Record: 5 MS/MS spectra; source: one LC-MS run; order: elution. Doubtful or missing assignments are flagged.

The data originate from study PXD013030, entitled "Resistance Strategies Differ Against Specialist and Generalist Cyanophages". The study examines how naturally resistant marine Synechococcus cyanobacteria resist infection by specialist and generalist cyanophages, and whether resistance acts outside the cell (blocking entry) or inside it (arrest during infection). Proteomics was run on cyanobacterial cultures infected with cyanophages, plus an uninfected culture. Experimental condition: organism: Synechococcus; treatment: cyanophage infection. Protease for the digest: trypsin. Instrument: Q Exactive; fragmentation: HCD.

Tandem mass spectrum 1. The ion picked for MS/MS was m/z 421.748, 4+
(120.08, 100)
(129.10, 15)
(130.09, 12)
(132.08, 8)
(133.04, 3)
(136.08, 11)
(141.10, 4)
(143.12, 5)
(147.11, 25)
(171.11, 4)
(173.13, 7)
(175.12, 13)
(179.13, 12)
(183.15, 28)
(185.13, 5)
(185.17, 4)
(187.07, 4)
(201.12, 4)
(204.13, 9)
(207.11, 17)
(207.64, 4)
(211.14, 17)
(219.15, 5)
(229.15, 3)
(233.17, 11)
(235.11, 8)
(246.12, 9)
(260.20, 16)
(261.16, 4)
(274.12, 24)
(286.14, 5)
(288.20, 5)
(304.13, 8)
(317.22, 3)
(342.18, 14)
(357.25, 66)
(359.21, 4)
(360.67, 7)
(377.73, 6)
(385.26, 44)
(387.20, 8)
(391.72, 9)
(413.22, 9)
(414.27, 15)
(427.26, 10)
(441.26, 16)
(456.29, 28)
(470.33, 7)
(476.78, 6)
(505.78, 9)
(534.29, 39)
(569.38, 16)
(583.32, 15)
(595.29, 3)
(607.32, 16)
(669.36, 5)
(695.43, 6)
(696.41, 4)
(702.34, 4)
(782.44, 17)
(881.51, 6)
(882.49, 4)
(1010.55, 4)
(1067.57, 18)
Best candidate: (cam)-KPKEELVADFLPLK
Match probability: 0.30
Also possible: KPK(cam)EELVADFLPLK, probability 0.25; K(cam)PKEELVADFLPLK, probability 0.05; KPKE(cam)ELVADFLPLK, probability 0.05
Localization is not certain.
Assigned peaks (top candidate):
(120.08, 100) [immonium F]
(129.10, 15) [y1-H2O]
(130.09, 12) [y1-NH3]
(132.08, 8) [unassigned]
(133.04, 3) [unassigned]
(136.08, 11) [unassigned]
(141.10, 4) [unassigned]
(143.12, 5) [int. VA-CO]
(147.11, 25) [y1]
(171.11, 4) [int. VA]
(173.13, 7) [unassigned]
(175.12, 13) [unassigned]
(179.13, 12) [y3++]
(183.15, 28) [int. LP-CO]
(185.13, 5) [unassigned]
(185.17, 4) [unassigned]
(187.07, 4) [int. AD]
(201.12, 4) [unassigned]
(204.13, 9) [unassigned]
(207.11, 17) [unassigned]
(207.64, 4) [unassigned]
(211.14, 17) [int. LP]
(219.15, 5) [unassigned]
(229.15, 3) [unassigned]
(233.17, 11) [int. FL-CO]
(235.11, 8) [unassigned]
(246.12, 9) [unassigned]
(260.20, 16) [y2]
(261.16, 4) [int. FL]
(274.12, 24) [unassigned]
(286.14, 5) [int. VAD]
(288.20, 5) [unassigned]
(304.13, 8) [unassigned]
(317.22, 3) [unassigned]
(342.18, 14) [unassigned]
(357.25, 66) [y3]
(359.21, 4) [unassigned]
(360.67, 7) [unassigned]
(377.73, 6) [unassigned]
(385.26, 44) [unassigned]
(387.20, 8) [unassigned]
(391.72, 9) [b6++]
(413.22, 9) [unassigned]
(414.27, 15) [unassigned]
(427.26, 10) [unassigned]
(441.26, 16) [b7++]
(456.29, 28) [unassigned]
(470.33, 7) [y4]
(476.78, 6) [b8++]
(505.78, 9) [unassigned]
(534.29, 39) [b9++]
(569.38, 16) [unassigned]
(583.32, 15) [unassigned]
(595.29, 3) [unassigned]
(607.32, 16) [unassigned]
(669.36, 5) [b5]
(695.43, 6) [unassigned]
(696.41, 4) [unassigned]
(702.34, 4) [unassigned]
(782.44, 17) [b6]
(881.51, 6) [b7]
(882.49, 4) [unassigned]
(1010.55, 4) [unassigned]
(1067.57, 18) [b9]

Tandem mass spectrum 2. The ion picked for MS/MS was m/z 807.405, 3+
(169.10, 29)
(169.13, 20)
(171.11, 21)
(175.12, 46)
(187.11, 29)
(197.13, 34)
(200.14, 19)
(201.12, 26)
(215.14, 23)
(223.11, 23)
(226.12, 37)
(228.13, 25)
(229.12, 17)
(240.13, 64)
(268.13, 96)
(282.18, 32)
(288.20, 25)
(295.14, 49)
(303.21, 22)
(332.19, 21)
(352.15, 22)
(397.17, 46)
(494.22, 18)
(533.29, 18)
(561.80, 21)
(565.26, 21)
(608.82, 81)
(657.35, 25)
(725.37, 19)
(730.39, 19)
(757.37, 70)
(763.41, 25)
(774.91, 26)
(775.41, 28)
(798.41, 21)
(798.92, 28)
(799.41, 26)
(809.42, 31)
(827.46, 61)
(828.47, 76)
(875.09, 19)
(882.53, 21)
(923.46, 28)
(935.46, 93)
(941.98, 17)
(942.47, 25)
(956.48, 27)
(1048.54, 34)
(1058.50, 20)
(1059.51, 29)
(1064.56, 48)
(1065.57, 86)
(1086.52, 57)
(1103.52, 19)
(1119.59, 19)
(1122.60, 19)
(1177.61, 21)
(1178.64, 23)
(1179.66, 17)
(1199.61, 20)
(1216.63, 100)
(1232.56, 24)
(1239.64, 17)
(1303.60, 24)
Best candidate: AVGFYGDLVNINAYHQ(deam)PGVEAGK
Match probability: 0.75
Assigned peaks:
(169.10, 29) [unassigned]
(169.13, 20) [unassigned]
(171.11, 21) [b2]
(175.12, 46) [unassigned]
(187.11, 29) [y2-NH3]
(197.13, 34) [unassigned]
(200.14, 19) [a3]
(201.12, 26) [unassigned]
(215.14, 23) [unassigned]
(223.11, 23) [unassigned]
(226.12, 37) [unassigned]
(228.13, 25) [b3]
(229.12, 17) [unassigned]
(240.13, 64) [unassigned]
(268.13, 96) [unassigned]
(282.18, 32) [unassigned]
(288.20, 25) [unassigned]
(295.14, 49) [unassigned]
(303.21, 22) [unassigned]
(332.19, 21) [unassigned]
(352.15, 22) [unassigned]
(397.17, 46) [unassigned]
(494.22, 18) [unassigned]
(533.29, 18) [unassigned]
(561.80, 21) [unassigned]
(565.26, 21) [unassigned]
(608.82, 81) [unassigned]
(657.35, 25) [y7]
(725.37, 19) [unassigned]
(730.39, 19) [unassigned]
(757.37, 70) [unassigned]
(763.41, 25) [unassigned]
(774.91, 26) [unassigned]
(775.41, 28) [unassigned]
(798.41, 21) [unassigned]
(798.92, 28) [unassigned]
(799.41, 26) [y15++]
(809.42, 31) [unassigned]
(827.46, 61) [unassigned]
(828.47, 76) [unassigned]
(875.09, 19) [unassigned]
(882.53, 21) [unassigned]
(923.46, 28) [y9]
(935.46, 93) [unassigned]
(941.98, 17) [y18++]
(942.47, 25) [y18++ isotope]
(956.48, 27) [unassigned]
(1048.54, 34) [unassigned]
(1058.50, 20) [unassigned]
(1059.51, 29) [unassigned]
(1064.56, 48) [unassigned]
(1065.57, 86) [unassigned]
(1086.52, 57) [y10]
(1103.52, 19) [unassigned]
(1119.59, 19) [unassigned]
(1122.60, 19) [unassigned]
(1177.61, 21) [unassigned]
(1178.64, 23) [unassigned]
(1179.66, 17) [unassigned]
(1199.61, 20) [unassigned]
(1216.63, 100) [unassigned]
(1232.56, 24) [unassigned]
(1239.64, 17) [unassigned]
(1303.60, 24) [unassigned]

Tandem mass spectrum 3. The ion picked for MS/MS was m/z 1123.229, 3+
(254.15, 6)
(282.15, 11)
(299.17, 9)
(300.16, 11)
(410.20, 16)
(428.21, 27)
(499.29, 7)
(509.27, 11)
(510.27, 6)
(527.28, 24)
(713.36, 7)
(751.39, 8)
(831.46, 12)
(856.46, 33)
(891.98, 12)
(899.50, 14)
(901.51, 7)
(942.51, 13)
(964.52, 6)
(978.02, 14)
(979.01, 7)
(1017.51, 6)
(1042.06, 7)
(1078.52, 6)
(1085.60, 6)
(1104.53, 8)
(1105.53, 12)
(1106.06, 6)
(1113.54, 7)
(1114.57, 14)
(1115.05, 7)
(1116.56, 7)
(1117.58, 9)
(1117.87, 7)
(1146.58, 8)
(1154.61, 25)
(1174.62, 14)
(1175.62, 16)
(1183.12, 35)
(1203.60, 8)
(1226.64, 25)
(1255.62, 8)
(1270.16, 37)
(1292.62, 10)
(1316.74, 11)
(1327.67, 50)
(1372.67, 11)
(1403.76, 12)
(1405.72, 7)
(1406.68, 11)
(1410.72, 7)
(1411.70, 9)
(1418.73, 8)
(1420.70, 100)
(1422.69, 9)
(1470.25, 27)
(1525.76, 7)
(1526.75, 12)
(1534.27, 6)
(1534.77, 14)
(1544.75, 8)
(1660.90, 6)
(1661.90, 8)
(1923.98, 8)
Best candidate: EAVQVWDSSGPQQATAPLSQTPC(cam)REELLLR with an M+1 precursor
Match probability: 0.99
Modified residues: carbamidomethylation on C23; Molecular formula: C144H232N42O49S; Intensity explained: 64%; Residues whose order the peaks leave open: E1-V3, P11-Q12, P17-L18, S19-R30
Assigned peaks:
(254.15, 6) [unassigned]
(282.15, 11) [b3-H2O]
(299.17, 9) [int. AVQ]
(300.16, 11) [b3]
(410.20, 16) [b4-H2O]
(428.21, 27) [b4]
(499.29, 7) [a5]
(509.27, 11) [b5-H2O]
(510.27, 6) [unassigned]
(527.28, 24) [b5]
(713.36, 7) [b6]
(751.39, 8) [y12++]
(831.46, 12) [unassigned]
(856.46, 33) [y14++]
(891.98, 12) [y15++]
(899.50, 14) [unassigned]
(901.51, 7) [unassigned]
(942.51, 13) [y16++]
(964.52, 6) [unassigned]
(978.02, 14) [y17++]
(979.01, 7) [unassigned]
(1017.51, 6) [unassigned]
(1042.06, 7) [y18++]
(1078.52, 6) [unassigned]
(1085.60, 6) [unassigned]
(1104.53, 8) [unassigned]
(1105.53, 12) [unassigned]
(1106.06, 6) [unassigned]
(1113.54, 7) [unassigned]
(1114.57, 14) [unassigned]
(1115.05, 7) [unassigned]
(1116.56, 7) [unassigned]
(1117.58, 9) [unassigned]
(1117.87, 7) [unassigned]
(1146.58, 8) [unassigned]
(1154.61, 25) [y20++]
(1174.62, 14) [y21-NH3++]
(1175.62, 16) [unassigned]
(1183.12, 35) [y21++]
(1203.60, 8) [unassigned]
(1226.64, 25) [y22++]
(1255.62, 8) [unassigned]
(1270.16, 37) [y23++]
(1292.62, 10) [unassigned]
(1316.74, 11) [unassigned]
(1327.67, 50) [y24++]
(1372.67, 11) [unassigned]
(1403.76, 12) [unassigned]
(1405.72, 7) [unassigned]
(1406.68, 11) [unassigned]
(1410.72, 7) [unassigned]
(1411.70, 9) [y25-H2O++]
(1418.73, 8) [unassigned]
(1420.70, 100) [y25++]
(1422.69, 9) [unassigned]
(1470.25, 27) [y26++]
(1525.76, 7) [y27-NH3++]
(1526.75, 12) [unassigned]
(1534.27, 6) [y27++]
(1534.77, 14) [y27++ isotope]
(1544.75, 8) [unassigned]
(1660.90, 6) [unassigned]
(1661.90, 8) [unassigned]
(1923.98, 8) [unassigned]

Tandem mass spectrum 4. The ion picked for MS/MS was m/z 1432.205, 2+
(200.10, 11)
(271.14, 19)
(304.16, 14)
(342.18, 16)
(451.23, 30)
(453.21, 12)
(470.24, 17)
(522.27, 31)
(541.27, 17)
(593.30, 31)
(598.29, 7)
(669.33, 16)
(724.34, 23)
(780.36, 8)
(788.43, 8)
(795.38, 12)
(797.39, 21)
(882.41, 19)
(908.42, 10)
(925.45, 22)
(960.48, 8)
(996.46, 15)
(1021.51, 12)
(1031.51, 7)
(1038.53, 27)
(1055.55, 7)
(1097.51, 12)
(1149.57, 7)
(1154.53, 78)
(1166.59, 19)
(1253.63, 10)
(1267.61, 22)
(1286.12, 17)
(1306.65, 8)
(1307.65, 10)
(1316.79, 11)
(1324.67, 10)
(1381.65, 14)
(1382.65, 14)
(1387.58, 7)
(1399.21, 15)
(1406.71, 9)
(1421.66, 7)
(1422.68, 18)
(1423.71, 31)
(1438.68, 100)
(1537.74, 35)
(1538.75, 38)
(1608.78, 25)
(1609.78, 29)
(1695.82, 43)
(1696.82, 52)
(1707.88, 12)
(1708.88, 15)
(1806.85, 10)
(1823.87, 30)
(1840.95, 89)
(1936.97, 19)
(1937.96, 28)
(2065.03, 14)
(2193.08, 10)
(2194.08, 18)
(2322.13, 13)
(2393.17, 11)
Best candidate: AQAAQAQQQLQSAVGNIGTNSAMAAFER with an M+2 precursor
Match probability: 0.99
Modified residues: none; Molecular formula: C118H193N39O42S; Intensity explained: 84%; Residues whose order the peaks leave open: A1-Q2, E27-R28
Assigned peaks:
(200.10, 11) [b2]
(271.14, 19) [b3]
(304.16, 14) [y2]
(342.18, 16) [b4]
(451.23, 30) [y3]
(453.21, 12) [b5-NH3]
(470.24, 17) [b5]
(522.27, 31) [y4]
(541.27, 17) [b6]
(593.30, 31) [y5]
(598.29, 7) [unassigned]
(669.33, 16) [b7]
(724.34, 23) [y6]
(780.36, 8) [b8-NH3]
(788.43, 8) [unassigned]
(795.38, 12) [y7]
(797.39, 21) [b8]
(882.41, 19) [y8]
(908.42, 10) [b9-NH3]
(925.45, 22) [b9]
(960.48, 8) [y19-NH3++]
(996.46, 15) [y9]
(1021.51, 12) [b10-NH3]
(1031.51, 7) [unassigned]
(1038.53, 27) [b10]
(1055.55, 7) [unassigned]
(1097.51, 12) [y10]
(1149.57, 7) [b11-NH3]
(1154.53, 78) [y11]
(1166.59, 19) [b11]
(1253.63, 10) [b12]
(1267.61, 22) [y12]
(1286.12, 17) [unassigned]
(1306.65, 8) [b13-H2O]
(1307.65, 10) [b13-H2O isotope]
(1316.79, 11) [unassigned]
(1324.67, 10) [b13]
(1381.65, 14) [y13]
(1382.65, 14) [y13 isotope]
(1387.58, 7) [unassigned]
(1399.21, 15) [unassigned]
(1406.71, 9) [b14-NH3]
(1421.66, 7) [unassigned]
(1422.68, 18) [precursor-NH3++]
(1423.71, 31) [unassigned]
(1438.68, 100) [y14]
(1537.74, 35) [y15]
(1538.75, 38) [y15 isotope]
(1608.78, 25) [y16]
(1609.78, 29) [y16 isotope]
(1695.82, 43) [y17]
(1696.82, 52) [y17 isotope]
(1707.88, 12) [b17]
(1708.88, 15) [b17 isotope]
(1806.85, 10) [y18-NH3]
(1823.87, 30) [y18]
(1840.95, 89) [unassigned]
(1936.97, 19) [y19]
(1937.96, 28) [y19 isotope]
(2065.03, 14) [y20]
(2193.08, 10) [y21]
(2194.08, 18) [y21 isotope]
(2322.13, 13) [b24-H2O]
(2393.17, 11) [b25-H2O]

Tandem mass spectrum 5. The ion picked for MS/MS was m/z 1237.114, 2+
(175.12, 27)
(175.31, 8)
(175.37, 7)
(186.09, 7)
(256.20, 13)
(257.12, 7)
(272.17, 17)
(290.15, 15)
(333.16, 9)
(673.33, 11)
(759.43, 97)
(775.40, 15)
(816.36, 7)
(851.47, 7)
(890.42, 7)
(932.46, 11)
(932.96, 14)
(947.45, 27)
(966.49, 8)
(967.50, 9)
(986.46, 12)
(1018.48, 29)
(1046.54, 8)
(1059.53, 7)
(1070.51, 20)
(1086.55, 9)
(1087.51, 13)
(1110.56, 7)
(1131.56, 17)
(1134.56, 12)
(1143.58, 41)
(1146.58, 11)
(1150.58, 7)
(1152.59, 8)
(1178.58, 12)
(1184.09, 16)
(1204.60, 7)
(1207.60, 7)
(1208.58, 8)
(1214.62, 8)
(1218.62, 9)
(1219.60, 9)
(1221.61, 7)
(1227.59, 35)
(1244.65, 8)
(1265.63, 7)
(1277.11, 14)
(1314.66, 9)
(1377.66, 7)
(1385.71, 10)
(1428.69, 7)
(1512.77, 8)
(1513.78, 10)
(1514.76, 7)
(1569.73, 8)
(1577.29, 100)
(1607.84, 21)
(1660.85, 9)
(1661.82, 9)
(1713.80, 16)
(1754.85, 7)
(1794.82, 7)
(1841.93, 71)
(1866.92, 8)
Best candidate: ADGSGEWLAVTPESVVDPFRPSR with an M+1 precursor
Match probability: 0.80
Assigned peaks:
(175.12, 27) [y1]
(175.31, 8) [unassigned]
(175.37, 7) [unassigned]
(186.09, 7) [unassigned]
(256.20, 13) [unassigned]
(257.12, 7) [unassigned]
(272.17, 17) [unassigned]
(290.15, 15) [unassigned]
(333.16, 9) [unassigned]
(673.33, 11) [unassigned]
(759.43, 97) [y6]
(775.40, 15) [unassigned]
(816.36, 7) [b8]
(851.47, 7) [unassigned]
(890.42, 7) [unassigned]
(932.46, 11) [unassigned]
(932.96, 14) [unassigned]
(947.45, 27) [unassigned]
(966.49, 8) [unassigned]
(967.50, 9) [unassigned]
(986.46, 12) [b10]
(1018.48, 29) [unassigned]
(1046.54, 8) [unassigned]
(1059.53, 7) [unassigned]
(1070.51, 20) [unassigned]
(1086.55, 9) [unassigned]
(1087.51, 13) [b11]
(1110.56, 7) [unassigned]
(1131.56, 17) [unassigned]
(1134.56, 12) [unassigned]
(1143.58, 41) [y21++]
(1146.58, 11) [unassigned]
(1150.58, 7) [unassigned]
(1152.59, 8) [unassigned]
(1178.58, 12) [unassigned]
(1184.09, 16) [unassigned]
(1204.60, 7) [unassigned]
(1207.60, 7) [unassigned]
(1208.58, 8) [unassigned]
(1214.62, 8) [unassigned]
(1218.62, 9) [unassigned]
(1219.60, 9) [unassigned]
(1221.61, 7) [unassigned]
(1227.59, 35) [unassigned]
(1244.65, 8) [unassigned]
(1265.63, 7) [unassigned]
(1277.11, 14) [unassigned]
(1314.66, 9) [unassigned]
(1377.66, 7) [unassigned]
(1385.71, 10) [y12]
(1428.69, 7) [unassigned]
(1512.77, 8) [unassigned]
(1513.78, 10) [unassigned]
(1514.76, 7) [unassigned]
(1569.73, 8) [unassigned]
(1577.29, 100) [unassigned]
(1607.84, 21) [unassigned]
(1660.85, 9) [unassigned]
(1661.82, 9) [unassigned]
(1713.80, 16) [b17]
(1754.85, 7) [unassigned]
(1794.82, 7) [unassigned]
(1841.93, 71) [unassigned]
(1866.92, 8) [unassigned]